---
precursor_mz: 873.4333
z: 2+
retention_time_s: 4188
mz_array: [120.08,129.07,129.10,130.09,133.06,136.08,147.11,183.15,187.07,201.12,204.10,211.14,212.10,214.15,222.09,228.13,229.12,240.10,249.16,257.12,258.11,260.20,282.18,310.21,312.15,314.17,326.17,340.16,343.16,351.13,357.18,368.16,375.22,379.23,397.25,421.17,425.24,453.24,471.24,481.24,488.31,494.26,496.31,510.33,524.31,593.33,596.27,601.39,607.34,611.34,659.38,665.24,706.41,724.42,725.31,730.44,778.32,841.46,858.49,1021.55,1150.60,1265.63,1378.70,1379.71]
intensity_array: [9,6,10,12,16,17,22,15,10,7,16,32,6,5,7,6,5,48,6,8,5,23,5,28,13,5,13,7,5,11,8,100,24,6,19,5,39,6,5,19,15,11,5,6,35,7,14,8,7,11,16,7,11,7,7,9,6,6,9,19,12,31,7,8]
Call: [Gln->pyro-Glu]-QQQLDEYQELLDIK [0.99]
Elemental formula: C77H120N18O28; Calculated mass: 1744.8519 Da; Bonds covered: 12 of 13; From protein: Prelamin-A/C (LMNA, P02545); Position in protein: 353-366; Residues the ladder does not order: Q1-Q2
Annotation: 129.10: y(1)-H2O, 130.09: y(1)-NH3, 136.08: imm Y, 147.11: y(1), 201.12: int. LD-CO, 212.10: a(2), 222.09: b(2)-H2O, 229.12: int. LD, 240.10: b(2), 257.12: int. QQ, 258.11: int. QE, 260.20: y(2), 340.16: a(3), 351.13: b(3)-NH3, 357.18: int. QLD, 368.16: b(3), 375.22: y(3), 421.17: int. EYQ, 453.24: a(4), 471.24: int. ELLD, 481.24: b(4), 488.31: y(4), 596.27: b(5), 601.39: y(5), 725.31: b(6), 730.44: y(6), 841.46: y(7)-NH3, 858.49: y(7), 1021.55: y(8), 1150.60: y(9), 1265.63: y(10), 1378.70: y(11), 1379.71: y(11) iso1

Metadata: Species sampled: Homo sapiens. Experimental condition: run type: fraction series; material: primary fibroblasts, quiescent; genotype: mixed 1:1: Atg5 knockout and wild type with vector; method: SILAC 13C6 Arg/Lys heavy (wild type) vs light (Atg5-/-), high-pH fractionation, Q Exactive; silac mix: heavy wild type plus vector, light Atg5-/-; fraction: fraction 3. Dissociation method: HCD.